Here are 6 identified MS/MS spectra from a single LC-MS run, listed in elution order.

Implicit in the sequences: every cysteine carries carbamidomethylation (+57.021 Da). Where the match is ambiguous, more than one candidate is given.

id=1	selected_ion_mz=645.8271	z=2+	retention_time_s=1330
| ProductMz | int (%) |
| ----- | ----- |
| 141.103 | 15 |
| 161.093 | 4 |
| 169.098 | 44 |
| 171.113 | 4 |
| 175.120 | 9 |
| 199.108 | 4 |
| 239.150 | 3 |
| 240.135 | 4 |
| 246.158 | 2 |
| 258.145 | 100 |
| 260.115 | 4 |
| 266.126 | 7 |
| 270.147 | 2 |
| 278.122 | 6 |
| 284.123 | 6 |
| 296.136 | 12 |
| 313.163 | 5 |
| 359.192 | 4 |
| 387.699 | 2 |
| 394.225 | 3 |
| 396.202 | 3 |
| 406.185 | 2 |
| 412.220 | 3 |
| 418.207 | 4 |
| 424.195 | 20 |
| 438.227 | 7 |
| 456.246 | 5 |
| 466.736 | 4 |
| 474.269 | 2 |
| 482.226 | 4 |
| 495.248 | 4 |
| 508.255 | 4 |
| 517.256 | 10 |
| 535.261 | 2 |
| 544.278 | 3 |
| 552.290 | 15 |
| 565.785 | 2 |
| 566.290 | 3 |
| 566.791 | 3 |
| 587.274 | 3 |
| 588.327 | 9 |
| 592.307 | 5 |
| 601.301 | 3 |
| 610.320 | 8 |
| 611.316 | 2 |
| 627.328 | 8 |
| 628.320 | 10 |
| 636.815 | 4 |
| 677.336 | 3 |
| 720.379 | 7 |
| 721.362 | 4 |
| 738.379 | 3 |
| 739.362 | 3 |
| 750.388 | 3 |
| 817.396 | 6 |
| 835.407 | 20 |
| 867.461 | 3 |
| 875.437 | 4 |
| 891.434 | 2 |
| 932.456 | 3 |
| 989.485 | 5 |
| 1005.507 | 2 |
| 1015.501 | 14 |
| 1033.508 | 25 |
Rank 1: ASHQKPADPTPAA (0.99)
Precursor mass error: +2.5 ppm
Peak labels: int PA-CO at 141.103, y2 at 161.093, int PA at 169.098, int PT-CO at 171.113, int PT at 199.108, y3-H2O at 240.135, y3 at 258.145, int HQ at 266.126, int TPA at 270.147, b3-H2O at 278.122, int PAD at 284.123, b3 at 296.136, y4 at 359.192, a4 at 396.202, b4-H2O at 406.185, int KPAD at 412.220, b8²⁺ at 418.207, b4 at 424.195, y5 at 456.246, b9²⁺ at 466.736, int PADPT at 482.226, b10-H2O²⁺ at 508.255, b10²⁺ at 517.256, b5-NH3 at 535.261, b5 at 552.290, b11²⁺ at 565.785, b11²⁺+i at 566.290, y11²⁺ at 566.791, b12²⁺ at 601.301, prec-H2O²⁺ at 636.815, b7 at 720.379, y8 at 739.362, b8-H2O at 817.396, b8 at 835.407, y9 at 867.461, b9 at 932.456, a10 at 1005.507, b10-H2O at 1015.501, b10 at 1033.508

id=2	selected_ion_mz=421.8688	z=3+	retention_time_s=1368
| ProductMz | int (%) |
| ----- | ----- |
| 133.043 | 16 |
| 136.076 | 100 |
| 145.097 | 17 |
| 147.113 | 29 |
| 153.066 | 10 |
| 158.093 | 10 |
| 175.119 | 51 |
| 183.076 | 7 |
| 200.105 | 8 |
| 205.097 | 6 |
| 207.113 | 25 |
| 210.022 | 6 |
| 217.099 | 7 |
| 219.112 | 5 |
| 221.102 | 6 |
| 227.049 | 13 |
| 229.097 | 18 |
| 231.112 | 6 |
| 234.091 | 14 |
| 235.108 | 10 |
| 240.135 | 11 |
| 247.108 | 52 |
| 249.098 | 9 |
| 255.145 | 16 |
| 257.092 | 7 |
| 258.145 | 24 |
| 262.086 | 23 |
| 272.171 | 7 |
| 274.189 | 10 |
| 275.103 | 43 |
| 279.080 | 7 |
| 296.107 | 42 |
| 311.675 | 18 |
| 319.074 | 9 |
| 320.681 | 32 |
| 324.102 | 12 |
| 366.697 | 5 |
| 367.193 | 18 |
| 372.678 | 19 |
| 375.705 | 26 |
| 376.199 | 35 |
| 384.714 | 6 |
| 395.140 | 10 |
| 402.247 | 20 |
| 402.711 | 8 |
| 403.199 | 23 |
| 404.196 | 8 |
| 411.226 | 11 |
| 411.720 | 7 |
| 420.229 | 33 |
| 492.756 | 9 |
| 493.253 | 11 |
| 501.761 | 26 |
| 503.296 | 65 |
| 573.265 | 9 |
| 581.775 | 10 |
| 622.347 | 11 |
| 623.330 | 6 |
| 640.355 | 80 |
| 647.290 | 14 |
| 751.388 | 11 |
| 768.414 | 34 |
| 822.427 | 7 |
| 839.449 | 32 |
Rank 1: TCYAQHTQVR (0.99)
Precursor mass error: +1.6 ppm | Protein's organism: Bombyx mori
Peak labels: imm. C(cam) at 133.043, imm. Y at 136.076, y1-NH3 at 158.093, y1 at 175.119, int AQ at 200.105, int YA-CO at 207.113, a2 at 234.091, int YA at 235.108, b2 at 262.086, y2 at 274.189, int CY-CO at 296.107, y5-H2O²⁺ at 311.675, y5²⁺ at 320.681, int CY at 324.102, y6-H2O²⁺ at 375.705, y6-NH3²⁺ at 376.199, y6²⁺ at 384.714, int CYA at 395.140, y3 at 402.247, y7-H2O²⁺ at 411.226, y7-NH3²⁺ at 411.720, y7²⁺ at 420.229, y8-H2O²⁺ at 492.756, y8-NH3²⁺ at 493.253, y8²⁺ at 501.761, y4 at 503.296, y9-NH3²⁺ at 573.265, y9²⁺ at 581.775, y5-H2O at 622.347, y5-NH3 at 623.330, y5 at 640.355, y6-NH3 at 751.388, y6 at 768.414, y7-NH3 at 822.427, y7 at 839.449

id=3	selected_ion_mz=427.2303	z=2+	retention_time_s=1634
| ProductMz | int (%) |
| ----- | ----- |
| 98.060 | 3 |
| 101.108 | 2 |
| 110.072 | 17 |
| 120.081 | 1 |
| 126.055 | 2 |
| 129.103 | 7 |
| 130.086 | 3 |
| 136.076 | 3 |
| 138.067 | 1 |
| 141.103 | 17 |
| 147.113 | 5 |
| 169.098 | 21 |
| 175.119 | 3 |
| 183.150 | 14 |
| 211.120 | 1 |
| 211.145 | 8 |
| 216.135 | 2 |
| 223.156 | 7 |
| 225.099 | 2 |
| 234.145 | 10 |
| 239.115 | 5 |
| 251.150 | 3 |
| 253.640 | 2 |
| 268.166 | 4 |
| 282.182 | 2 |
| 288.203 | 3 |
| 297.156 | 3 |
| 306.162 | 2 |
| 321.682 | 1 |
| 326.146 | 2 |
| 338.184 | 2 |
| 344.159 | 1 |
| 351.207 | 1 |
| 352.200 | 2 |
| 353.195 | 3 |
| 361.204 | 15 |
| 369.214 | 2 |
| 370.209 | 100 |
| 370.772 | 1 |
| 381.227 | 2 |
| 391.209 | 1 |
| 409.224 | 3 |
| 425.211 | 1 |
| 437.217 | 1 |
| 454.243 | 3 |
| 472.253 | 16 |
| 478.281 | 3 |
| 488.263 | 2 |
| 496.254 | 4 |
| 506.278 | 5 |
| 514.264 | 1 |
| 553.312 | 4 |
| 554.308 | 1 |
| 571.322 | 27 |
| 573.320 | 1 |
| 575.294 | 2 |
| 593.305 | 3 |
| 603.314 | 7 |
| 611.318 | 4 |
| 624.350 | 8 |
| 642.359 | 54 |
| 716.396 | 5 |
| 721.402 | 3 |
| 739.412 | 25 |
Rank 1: HIEGELR (0.90)
Precursor mass error: +0.8 ppm
Peak labels: imm. H at 110.072, y1 at 175.119, a2 at 223.156, b2 at 251.150, y2 at 288.203, a3 at 352.200, a4 at 409.224, b4 at 437.217, y5 at 603.314, y6 at 716.396

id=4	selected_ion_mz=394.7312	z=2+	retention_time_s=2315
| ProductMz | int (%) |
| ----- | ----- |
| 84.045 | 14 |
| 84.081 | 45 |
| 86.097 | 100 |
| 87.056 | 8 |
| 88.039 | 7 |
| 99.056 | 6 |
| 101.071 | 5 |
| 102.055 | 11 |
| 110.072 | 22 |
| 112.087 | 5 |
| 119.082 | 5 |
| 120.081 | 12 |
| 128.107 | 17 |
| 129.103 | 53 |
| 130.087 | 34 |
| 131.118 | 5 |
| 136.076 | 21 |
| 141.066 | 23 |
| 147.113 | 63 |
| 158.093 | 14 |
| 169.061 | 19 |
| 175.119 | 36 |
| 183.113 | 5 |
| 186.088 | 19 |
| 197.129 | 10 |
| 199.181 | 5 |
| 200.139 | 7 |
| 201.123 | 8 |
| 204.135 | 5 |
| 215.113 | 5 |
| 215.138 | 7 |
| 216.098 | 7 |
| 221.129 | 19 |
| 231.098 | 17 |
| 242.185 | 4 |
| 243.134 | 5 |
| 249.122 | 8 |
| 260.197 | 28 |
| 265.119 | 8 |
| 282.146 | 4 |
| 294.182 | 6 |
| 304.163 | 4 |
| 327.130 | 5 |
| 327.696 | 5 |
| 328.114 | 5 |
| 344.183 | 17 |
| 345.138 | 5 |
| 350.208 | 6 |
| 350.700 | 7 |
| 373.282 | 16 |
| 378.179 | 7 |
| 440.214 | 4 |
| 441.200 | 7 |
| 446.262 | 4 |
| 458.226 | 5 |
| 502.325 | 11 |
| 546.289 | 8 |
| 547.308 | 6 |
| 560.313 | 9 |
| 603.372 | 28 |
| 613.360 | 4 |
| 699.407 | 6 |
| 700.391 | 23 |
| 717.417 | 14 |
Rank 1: ANTELLK (0.99)
Precursor mass error: +4.9 ppm | Protein's organism: Bombyx mori
Peak labels: imm. E-H2O at 84.045, imm. K-NH3 at 84.081, imm. L/I at 86.097, imm. N at 87.056, imm. E at 102.055, y1-H2O at 129.103, y1-NH3 at 130.087, y1 at 147.113, a2 at 158.093, b2-NH3 at 169.061, b2 at 186.088, int EL-CO at 215.138, int NT at 216.098, int TE at 231.098, y2-H2O at 242.185, int EL at 243.134, y2 at 260.197, int TEL at 344.183, y6-H2O²⁺ at 350.208, y6-NH3²⁺ at 350.700, y3 at 373.282, int NTEL at 458.226, y4 at 502.325, y5 at 603.372, y6-H2O at 699.407, y6-NH3 at 700.391, y6 at 717.417

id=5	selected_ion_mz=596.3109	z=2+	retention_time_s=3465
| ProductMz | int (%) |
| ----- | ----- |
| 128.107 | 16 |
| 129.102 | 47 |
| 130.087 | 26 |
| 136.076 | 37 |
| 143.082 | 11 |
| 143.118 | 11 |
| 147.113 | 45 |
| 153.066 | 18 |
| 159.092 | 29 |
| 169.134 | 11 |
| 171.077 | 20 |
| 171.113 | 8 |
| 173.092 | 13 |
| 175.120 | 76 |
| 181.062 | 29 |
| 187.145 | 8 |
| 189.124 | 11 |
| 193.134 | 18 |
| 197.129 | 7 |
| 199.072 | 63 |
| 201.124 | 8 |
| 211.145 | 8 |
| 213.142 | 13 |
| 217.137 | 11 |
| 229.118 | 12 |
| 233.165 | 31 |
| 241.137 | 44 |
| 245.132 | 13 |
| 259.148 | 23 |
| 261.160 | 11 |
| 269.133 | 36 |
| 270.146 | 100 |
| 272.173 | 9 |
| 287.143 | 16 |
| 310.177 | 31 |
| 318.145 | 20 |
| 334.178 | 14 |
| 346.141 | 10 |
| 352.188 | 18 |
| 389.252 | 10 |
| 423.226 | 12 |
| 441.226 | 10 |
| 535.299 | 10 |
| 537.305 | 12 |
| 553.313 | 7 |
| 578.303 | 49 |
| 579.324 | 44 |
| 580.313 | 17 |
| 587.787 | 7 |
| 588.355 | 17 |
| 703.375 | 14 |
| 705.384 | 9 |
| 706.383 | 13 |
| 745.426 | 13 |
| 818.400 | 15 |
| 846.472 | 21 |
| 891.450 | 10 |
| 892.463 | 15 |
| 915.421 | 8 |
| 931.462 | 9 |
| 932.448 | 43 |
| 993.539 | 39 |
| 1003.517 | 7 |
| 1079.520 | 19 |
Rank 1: IFNNDAQITR (0.90)
Precursor mass error: +2.4 ppm
Peak labels: y1 at 175.120, a2 at 233.165, b2 at 261.160, y6²⁺ at 352.188, y3 at 389.252, y5 at 588.355, y6 at 703.375, y8 at 931.462

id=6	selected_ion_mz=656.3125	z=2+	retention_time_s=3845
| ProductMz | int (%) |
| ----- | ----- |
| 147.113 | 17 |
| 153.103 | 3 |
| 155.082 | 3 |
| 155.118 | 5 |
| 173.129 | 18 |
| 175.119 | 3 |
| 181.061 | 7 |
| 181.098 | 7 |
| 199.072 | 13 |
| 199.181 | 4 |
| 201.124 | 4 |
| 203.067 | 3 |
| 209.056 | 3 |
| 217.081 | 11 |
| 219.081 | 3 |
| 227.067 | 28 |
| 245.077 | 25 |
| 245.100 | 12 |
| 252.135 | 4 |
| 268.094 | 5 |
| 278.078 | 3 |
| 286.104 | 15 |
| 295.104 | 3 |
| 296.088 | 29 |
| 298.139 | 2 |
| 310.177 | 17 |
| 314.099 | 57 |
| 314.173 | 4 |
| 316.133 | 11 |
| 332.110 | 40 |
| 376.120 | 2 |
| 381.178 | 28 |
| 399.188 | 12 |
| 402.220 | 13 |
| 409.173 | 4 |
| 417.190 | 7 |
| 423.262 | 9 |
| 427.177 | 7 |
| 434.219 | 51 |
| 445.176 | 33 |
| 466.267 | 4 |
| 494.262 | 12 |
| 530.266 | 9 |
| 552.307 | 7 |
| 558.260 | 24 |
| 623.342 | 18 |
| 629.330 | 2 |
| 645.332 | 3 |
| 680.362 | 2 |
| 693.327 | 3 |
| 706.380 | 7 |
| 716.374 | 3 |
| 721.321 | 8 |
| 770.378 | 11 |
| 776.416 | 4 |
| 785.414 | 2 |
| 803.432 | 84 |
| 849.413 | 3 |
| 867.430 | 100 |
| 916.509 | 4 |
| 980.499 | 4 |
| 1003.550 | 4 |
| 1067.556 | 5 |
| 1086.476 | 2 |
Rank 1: EDSLPM[Oxidation]AEIYK (0.99)
Precursor mass error: +3.1 ppm
Peak labels: y1 at 147.113, int SL-CO at 173.129, int SL at 201.124, int DS at 203.067, a2 at 217.081, int M[Oxidation]A at 219.081, b2-H2O at 227.067, b2 at 245.077, y2 at 310.177, b3-H2O at 314.099, int AEI at 314.173, int PM[Oxidation]A at 316.133, b3 at 332.110, y7-CH4SO²⁺ at 402.220, y3 at 423.262, y7²⁺ at 434.219, int PM[Oxidation]AE at 445.176, y4 at 552.307, int PM[Oxidation]AEI at 558.260, y5 at 623.342, y6-CH4SO at 706.380, int PM[Oxidation]AEIY at 721.321, y6 at 770.378, y7-CH4SO at 803.432, y7-H2O at 849.413, y7 at 867.430, y9-CH4SO at 1003.550, y9 at 1067.556

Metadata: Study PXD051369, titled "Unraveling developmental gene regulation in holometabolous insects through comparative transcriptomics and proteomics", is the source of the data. The sample originates from Bombyx mori. Recorded for this sample: material: whole animal; time: pupa, day 3 post-pupation; stage: pupa. Protease for the digest: trypsin. Spectra were recorded on Orbitrap Exploris 480 using HCD fragmentation.